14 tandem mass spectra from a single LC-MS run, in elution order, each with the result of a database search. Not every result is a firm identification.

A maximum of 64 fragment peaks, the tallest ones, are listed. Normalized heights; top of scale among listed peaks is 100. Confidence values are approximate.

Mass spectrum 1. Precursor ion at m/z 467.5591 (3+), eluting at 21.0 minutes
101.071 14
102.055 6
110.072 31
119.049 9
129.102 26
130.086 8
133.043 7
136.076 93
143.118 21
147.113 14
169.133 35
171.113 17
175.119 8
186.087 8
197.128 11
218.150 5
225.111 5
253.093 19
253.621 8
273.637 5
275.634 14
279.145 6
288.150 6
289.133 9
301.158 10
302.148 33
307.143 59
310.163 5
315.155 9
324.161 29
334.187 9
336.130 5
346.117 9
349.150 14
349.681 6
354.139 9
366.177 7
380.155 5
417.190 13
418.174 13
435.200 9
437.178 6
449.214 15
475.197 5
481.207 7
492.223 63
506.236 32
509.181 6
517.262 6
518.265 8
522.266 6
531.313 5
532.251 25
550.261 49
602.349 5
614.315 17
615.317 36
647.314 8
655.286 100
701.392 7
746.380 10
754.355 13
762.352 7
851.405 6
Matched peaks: nothing assigned
Match: unidentified

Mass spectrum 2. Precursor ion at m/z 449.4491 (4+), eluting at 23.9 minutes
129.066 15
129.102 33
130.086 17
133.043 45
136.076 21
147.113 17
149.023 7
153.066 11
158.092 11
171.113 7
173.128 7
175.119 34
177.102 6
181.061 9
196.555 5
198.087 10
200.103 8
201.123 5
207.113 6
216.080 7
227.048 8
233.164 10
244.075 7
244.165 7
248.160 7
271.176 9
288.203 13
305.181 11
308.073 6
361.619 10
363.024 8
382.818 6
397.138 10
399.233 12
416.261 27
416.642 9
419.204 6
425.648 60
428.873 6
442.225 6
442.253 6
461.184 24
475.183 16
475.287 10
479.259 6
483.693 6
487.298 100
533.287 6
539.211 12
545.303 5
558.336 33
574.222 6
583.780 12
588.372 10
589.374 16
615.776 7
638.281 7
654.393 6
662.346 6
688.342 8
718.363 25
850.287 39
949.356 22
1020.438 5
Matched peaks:
175.119 → y1+ +R
288.203 → y2+ +I
416.261 → y3+ +Q
487.298 → y4+ +A
558.336 → y5+ +A
718.363 → y6+ +C(cam)
361.619 → b6++
397.138 → b7++ +A
850.287 → b8+ +G
425.648 → b8++
949.356 → b9+ +V
475.183 → b9++
539.211 → b10++ +Q
158.092 → y1-NH3+
271.176 → y2-NH3+
399.233 → y3-NH3+
416.642 → b8-H2O++
133.043 → a1+
129.066 → int. AG
200.103 → int. AQ
Match: C(cam)GHDHDAGVQC(cam)AAQIR, 99%
Molecular formula: C70H111N27O25S2
Backbone bonds with an ion: 10 of 15
Protein's organism: Sparus aurata
Stretches of unproven order: C1-D6

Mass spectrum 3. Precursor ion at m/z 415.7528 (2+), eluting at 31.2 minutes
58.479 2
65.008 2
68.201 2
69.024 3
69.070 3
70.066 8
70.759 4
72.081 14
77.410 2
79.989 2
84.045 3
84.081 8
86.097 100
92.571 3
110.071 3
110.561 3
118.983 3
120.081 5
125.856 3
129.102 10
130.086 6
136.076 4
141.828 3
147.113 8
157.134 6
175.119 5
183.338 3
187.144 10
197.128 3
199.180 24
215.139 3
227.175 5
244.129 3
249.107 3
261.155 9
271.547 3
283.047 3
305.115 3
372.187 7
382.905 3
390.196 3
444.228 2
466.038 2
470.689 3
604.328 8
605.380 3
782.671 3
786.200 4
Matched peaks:
147.113 → y1+ +K
261.155 → y2+ +N
390.196 → y3+ +E
604.328 → y5+ +TI
227.175 → b2+ +II
129.102 → y1-H2O+
130.086 → y1-NH3+
244.129 → y2-NH3+
372.187 → y3-H2O+
199.180 → a2+
187.144 → int. IT-CO
197.128 → int. IT-H2O
215.139 → int. IT
84.045 → immonium E-H2O
84.081 → immonium K-NH3
86.097 → immonium L/I
Match: IITIENK, 45%

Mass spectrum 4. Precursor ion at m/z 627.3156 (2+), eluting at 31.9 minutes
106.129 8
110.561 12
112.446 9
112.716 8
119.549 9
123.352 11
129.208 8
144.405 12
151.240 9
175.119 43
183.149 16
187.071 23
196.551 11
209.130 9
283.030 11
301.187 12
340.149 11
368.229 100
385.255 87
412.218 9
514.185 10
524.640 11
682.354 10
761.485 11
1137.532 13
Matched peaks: nothing assigned
Match: no peptide assigned

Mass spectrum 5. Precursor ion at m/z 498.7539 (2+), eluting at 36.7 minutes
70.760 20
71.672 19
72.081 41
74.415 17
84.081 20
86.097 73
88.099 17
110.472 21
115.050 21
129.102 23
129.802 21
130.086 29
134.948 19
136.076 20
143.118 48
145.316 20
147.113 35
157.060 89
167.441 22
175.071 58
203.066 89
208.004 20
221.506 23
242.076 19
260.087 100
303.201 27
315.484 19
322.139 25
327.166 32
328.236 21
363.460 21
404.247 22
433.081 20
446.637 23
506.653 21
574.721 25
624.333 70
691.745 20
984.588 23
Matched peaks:
147.113 → y1+ +K
303.201 → y3+ +GV
404.247 → y4+ +T
624.333 → y6+ +GY
203.066 → b2+ +SD
260.087 → b3+ +G
129.102 → y1-H2O+
130.086 → y1-NH3+
242.076 → b3-H2O+
175.071 → a2+
322.139 → int. GYT
72.081 → immonium V
84.081 → immonium K-NH3
86.097 → immonium L/I
136.076 → immonium Y
Match: SDGLGYTGVK, 99%
Molecular formula: C43H69N11O16
Backbone bonds with an ion: 6 of 9
Protein's organism: Sparus aurata
Stretches of unproven order: S1-D2, G5-Y6, G8-V9

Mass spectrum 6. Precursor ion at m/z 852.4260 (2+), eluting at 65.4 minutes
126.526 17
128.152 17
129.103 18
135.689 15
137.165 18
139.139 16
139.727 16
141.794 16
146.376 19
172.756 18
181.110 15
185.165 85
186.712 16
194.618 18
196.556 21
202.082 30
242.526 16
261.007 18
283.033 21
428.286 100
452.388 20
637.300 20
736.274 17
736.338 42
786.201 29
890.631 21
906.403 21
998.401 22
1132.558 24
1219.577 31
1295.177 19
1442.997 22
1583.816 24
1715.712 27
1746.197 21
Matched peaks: nothing assigned
Match: no confident match

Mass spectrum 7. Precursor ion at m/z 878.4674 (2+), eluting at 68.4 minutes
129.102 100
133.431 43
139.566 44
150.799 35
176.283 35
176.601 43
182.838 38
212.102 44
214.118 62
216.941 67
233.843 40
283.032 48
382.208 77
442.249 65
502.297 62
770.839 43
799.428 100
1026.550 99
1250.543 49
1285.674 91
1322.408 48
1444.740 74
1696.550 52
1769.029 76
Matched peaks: nothing assigned
Match: no confident match

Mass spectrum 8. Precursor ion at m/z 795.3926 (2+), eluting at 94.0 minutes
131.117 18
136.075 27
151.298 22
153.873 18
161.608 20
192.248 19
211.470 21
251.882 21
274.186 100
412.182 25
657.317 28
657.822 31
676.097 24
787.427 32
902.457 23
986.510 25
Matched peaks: nothing assigned
Match: not identified

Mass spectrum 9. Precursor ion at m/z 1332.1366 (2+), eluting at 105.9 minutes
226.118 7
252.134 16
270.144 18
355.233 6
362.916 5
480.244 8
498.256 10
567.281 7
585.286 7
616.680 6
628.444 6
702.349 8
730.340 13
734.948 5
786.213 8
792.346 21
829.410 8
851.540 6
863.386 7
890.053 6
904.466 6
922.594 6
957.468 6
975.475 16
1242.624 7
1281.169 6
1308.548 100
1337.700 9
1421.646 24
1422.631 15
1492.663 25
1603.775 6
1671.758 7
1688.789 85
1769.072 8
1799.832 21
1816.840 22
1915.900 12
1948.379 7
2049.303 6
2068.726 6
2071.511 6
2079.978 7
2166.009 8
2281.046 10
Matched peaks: nothing assigned
Match: unknown

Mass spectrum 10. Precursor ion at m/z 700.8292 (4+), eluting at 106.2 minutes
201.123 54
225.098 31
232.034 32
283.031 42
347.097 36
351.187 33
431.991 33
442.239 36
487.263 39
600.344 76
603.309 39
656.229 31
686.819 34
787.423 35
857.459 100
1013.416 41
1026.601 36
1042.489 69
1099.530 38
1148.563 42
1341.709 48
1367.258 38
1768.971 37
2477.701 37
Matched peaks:
487.263 → y4+
600.344 → y5+ +I
857.459 → y7+ +AW
1341.709 → y11+
1042.489 → y18++
1148.563 → y20++ +VI
Match: SAGC(cam)EVIGC(cam)SVDSHFSHLAWINTPR, 90%
Molecular formula: C120H182N36O38S2
Backbone bonds with an ion: 6 of 24
Protein's organism: Sparus aurata
Stretches of unproven order: S1-E5, V6-I7, G8-H14, F15-L18, A19-W20, N22-R25

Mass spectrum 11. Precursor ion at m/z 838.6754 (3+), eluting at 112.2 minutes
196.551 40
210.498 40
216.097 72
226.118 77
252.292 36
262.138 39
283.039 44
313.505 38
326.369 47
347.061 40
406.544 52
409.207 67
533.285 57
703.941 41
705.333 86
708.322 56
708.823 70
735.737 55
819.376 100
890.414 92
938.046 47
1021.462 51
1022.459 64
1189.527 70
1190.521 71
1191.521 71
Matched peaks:
533.285 → y4+
705.333 → y6+ +GD
819.376 → y7+ +N
890.414 → y8+ +A
1021.462 → y9+ +M
216.097 → b2+ +SQ
1022.459 → y9+ iso1
Match: SQWGTVC(cam)DDEWEMANGDVVC(cam)R, 90%
Molecular formula: C103H152N30O38S3
Backbone bonds with an ion: 6 of 20
Protein's organism: Sparus aurata
Stretches of unproven order: S1-Q2, W3-E12, G16-D17, V18-R21

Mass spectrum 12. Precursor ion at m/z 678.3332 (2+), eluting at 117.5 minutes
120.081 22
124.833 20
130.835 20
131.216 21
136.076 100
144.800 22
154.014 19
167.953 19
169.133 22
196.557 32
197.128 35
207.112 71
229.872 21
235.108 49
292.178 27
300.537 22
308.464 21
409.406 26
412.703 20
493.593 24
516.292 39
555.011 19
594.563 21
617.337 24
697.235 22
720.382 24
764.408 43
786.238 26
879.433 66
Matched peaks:
516.292 → y4+
617.337 → y5+ +T
764.408 → y6+ +F
879.433 → y7+ +D
235.108 → b2+ +AY
207.112 → a2+
120.081 → immonium F
136.076 → immonium Y
Match: AYEIDFTPPFR, 99%
Molecular formula: C65H90N14O18
Backbone bonds with an ion: 5 of 10
Protein's organism: Sparus aurata
Stretches of unproven order: A1-Y2, E3-I4, P8-R11

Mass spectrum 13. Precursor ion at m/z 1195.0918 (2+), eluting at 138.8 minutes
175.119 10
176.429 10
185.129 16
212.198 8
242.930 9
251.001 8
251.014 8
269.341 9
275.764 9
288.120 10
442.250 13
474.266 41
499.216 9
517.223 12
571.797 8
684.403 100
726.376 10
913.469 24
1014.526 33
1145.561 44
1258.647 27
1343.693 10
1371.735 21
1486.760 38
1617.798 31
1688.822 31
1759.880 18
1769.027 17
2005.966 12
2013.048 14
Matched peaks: nothing assigned
Match: no confident match

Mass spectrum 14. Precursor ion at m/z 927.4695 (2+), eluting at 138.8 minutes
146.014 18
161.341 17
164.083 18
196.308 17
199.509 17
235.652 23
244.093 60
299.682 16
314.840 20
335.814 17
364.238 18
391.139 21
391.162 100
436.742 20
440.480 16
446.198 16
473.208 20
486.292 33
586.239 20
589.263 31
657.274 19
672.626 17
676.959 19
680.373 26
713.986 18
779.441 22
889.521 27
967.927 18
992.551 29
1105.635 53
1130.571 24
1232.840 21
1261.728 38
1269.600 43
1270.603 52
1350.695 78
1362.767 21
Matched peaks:
486.292 → y4+
1350.695 → y11+
244.093 → b2+ +NE
391.162 → b3+ +F
589.263 → int. PTNFE
Match: NEFIPTNFEIYPLEK, 90%
Molecular formula: C88H128N18O26
Backbone bonds with an ion: 4 of 14
Protein's organism: Sparus aurata
Stretches of unproven order: N1-E2, P5-Y11, P12-K15
Probably mixed in: LSC(cam)ETGVINVVTALYGR/2 at m/z 926.49, with y6+ 680.373, y7+ 779.441, y9+ 992.551, y10+ 1105.635, y12+ 1261.728, y13+ 1362.767

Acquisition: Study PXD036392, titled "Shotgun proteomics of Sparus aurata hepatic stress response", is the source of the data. The sample analysed here came from Sparus aurata. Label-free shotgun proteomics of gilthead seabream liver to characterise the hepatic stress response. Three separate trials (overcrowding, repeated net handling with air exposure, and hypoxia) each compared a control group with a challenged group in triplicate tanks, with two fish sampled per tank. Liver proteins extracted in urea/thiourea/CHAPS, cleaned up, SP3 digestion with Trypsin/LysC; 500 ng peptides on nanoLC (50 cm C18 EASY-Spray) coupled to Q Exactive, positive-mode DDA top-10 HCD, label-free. Sample details: material: liver; trial: net handling; time: 45 days. The enzyme used for digestion was trypsin. The spectra were recorded on Q Exactive.